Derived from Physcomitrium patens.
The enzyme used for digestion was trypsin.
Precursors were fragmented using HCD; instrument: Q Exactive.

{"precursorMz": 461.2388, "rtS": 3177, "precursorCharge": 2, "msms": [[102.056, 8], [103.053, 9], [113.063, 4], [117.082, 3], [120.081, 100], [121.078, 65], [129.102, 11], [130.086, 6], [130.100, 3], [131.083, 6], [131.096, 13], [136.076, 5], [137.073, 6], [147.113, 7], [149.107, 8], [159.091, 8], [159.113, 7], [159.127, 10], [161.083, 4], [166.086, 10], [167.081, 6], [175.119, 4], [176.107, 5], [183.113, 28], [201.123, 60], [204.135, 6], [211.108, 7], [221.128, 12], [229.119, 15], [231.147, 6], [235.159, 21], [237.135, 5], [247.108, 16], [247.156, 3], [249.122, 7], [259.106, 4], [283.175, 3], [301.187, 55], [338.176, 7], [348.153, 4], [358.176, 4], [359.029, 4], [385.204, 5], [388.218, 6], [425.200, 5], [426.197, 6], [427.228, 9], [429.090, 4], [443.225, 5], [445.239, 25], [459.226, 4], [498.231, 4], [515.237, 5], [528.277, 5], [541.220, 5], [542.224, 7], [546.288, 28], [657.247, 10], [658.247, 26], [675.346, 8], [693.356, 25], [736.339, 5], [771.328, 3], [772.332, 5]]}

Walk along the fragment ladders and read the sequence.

The precursor ion (m/z 461.2388, charge 2+) has a neutral mass of 920.463 Da.

For the y series, read from the C-terminus and start from water plus a proton (19.018):
y1 147.113: +128.095 = K
y2 204.135: +57.022 = G
y3 301.187: +97.052 = P
y4 388.218: +87.031 = S
y5 445.239: +57.021 = G
y6 546.288: +101.049 = T
y7 693.356: +147.068 = F
Step from the last y ion to MH+: 228.11 = maybe D + L/I, or E + V; order not shown

Together the steps give <gap 228.11>FTGSPGK, with each open stretch written as its mass.

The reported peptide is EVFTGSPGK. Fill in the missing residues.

- EV: calculated 228.111, observed 228.11
The peptide's calculated mass is 920.460 Da.

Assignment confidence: 99%
Peak annotations: {"a1": 102.056, "imm. F": 120.081, "y1-18": 129.102, "y1-17": 130.086, "y1": 147.113, "a2": 201.123, "y2": 204.135, "b2-18": 211.108, "int. FT-28": 221.128, "b2": 229.119, "int. FT": 249.122, "y3-18": 283.175, "y3": 301.187, "y7-18^2": 338.176, "b3-18": 358.176, "y4": 388.218, "y5-18": 427.228, "y5": 445.239, "b4-18": 459.226, "y6-18": 528.277, "y6": 546.288, "y7-18": 675.346, "y7": 693.356}